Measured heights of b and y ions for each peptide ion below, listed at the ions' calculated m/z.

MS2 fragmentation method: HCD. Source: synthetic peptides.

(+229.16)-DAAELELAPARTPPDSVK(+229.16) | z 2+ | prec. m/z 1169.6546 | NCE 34
345.197;59 <b(1)+>
376.276;72 <y(1)+>
416.234;36 <b(2)+>
475.344;10 <y(2)+>
487.271;34 <b(3)+>
562.376;97 <y(3)+>
616.314;64 <b(4)+>
648.877;7 <y(10)++>
683.880;11 <b(11)++>
684.396;9 <y(11)++>
729.398;37 <b(5)+>
740.938;23 <y(12)++>
774.456;8 <y(5)+>
805.459;9 <y(13)++>
858.441;71 <b(6)+>
862.001;21 <y(14)++>
871.509;53 <y(6)+>
888.970;100 <b(15)++>
971.525;46 <b(7)+>
972.556;28 <y(7)+>
982.020;9 <b(17)++>
997.560;64 <y(17)++>
1042.562;52 <b(8)+>
1128.657;5 <y(8)+>
1296.747;39 <y(10)+>
1366.753;9 <b(11)+>
1367.784;19 <y(11)+>
1467.800;7 <b(12)+>
1480.869;15 <y(12)+>

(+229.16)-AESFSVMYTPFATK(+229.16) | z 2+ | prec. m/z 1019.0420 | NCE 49
301.207;81 <b(1)+>
376.276;46 <y(1)+>
430.250;100 <b(2)+>
477.323;31 <y(2)+>
517.282;83 <b(3)+>
548.361;19 <y(3)+>
664.350;55 <b(4)+>
695.429;6 <y(4)+>
751.382;92 <b(5)+>
792.482;17 <y(5)+>
850.451;32 <b(6)+>
893.529;2 <y(6)+>
981.491;16 <b(7)+>
1144.555;3 <b(8)+>

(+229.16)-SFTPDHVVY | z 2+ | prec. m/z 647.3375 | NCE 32
182.081;1 <y(1)+>
281.150;1 <y(2)+>
457.732;100 <b(6)++>
464.271;1 <b(2)+>
507.266;23 <b(7)++>
556.801;7 <b(8)++>
565.318;12 <b(3)+>
777.398;75 <b(5)+>
914.457;10 <b(6)+>

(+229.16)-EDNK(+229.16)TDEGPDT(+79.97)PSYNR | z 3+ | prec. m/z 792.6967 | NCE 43
175.119;69 <y(1)+>
289.162;15 <y(2)+>
359.213;23 <b(1)+>
452.225;11 <y(3)+>
473.274;14 <b(4)++>
474.240;61 <b(2)+>
523.798;7 <b(5)++>
539.257;7 <y(4)+>
581.311;93 <b(6)++>
588.283;16 <b(3)+>
636.310;100 <y(5)+>
645.833;25 <b(7)++>
674.343;28 <b(8)++>
780.383;23 <b(10)++>

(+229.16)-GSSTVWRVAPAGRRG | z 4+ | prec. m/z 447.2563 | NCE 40
232.140;16 <y(2)+>
287.192;16 <b(1)+>
307.180;27 <y(6)++>
342.699;24 <y(7)++>
374.224;51 <b(2)+>
392.233;34 <y(8)++>
408.907;14 <y(11)+++>
461.256;78 <b(3)+>
500.611;15 <y(14)+++>
502.280;47 <b(7)++>
516.300;11 <y(5)+>
551.814;25 <b(8)++>
562.303;100 <b(4)+>
587.333;34 <b(9)++>
613.353;37 <y(6)+>
661.372;33 <b(5)+>
684.390;14 <y(7)+>
783.458;13 <y(8)+>

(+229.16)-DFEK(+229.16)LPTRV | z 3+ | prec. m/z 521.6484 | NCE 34
118.086;4 <y(1)+>
274.187;2 <y(2)+>
345.197;34 <b(1)+>
471.819;16 <y(6)++>
472.288;15 <y(4)+>
489.787;81 <b(4)++>
492.266;7 <b(2)+>
536.340;6 <y(7)++>
546.329;100 <b(5)++>
585.372;5 <y(5)+>
594.855;3 <b(6)++>
609.874;44 <y(8)++>
621.308;11 <b(3)+>
645.379;36 <b(7)++>

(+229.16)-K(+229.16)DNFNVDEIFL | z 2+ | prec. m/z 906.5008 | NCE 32
279.170;9 <y(2)+>
539.308;16 <b(5)++>
587.428;2 <b(1)+>
588.843;9 <b(6)++>
646.356;60 <b(7)++>
702.455;3 <b(2)+>
710.877;100 <b(8)++>
767.419;29 <b(9)++>
816.498;1 <b(3)+>
840.953;6 <b(10)++>
963.566;1 <b(4)+>
1077.609;2 <b(5)+>
1176.678;1 <b(6)+>
1291.705;3 <b(7)+>
1420.747;4 <b(8)+>

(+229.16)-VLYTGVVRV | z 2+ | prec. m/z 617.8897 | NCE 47
118.086;2 <y(1)+>
274.187;21 <y(2)+>
329.239;100 <b(1)+>
442.323;85 <b(2)+>
529.346;10 <y(5)+>
559.350;3 <b(8)++>
605.386;40 <b(3)+>
630.393;8 <y(6)+>
706.434;30 <b(4)+>
763.455;93 <b(5)+>
793.457;8 <y(7)+>
862.524;20 <b(6)+>
906.541;22 <y(8)+>
961.592;6 <b(7)+>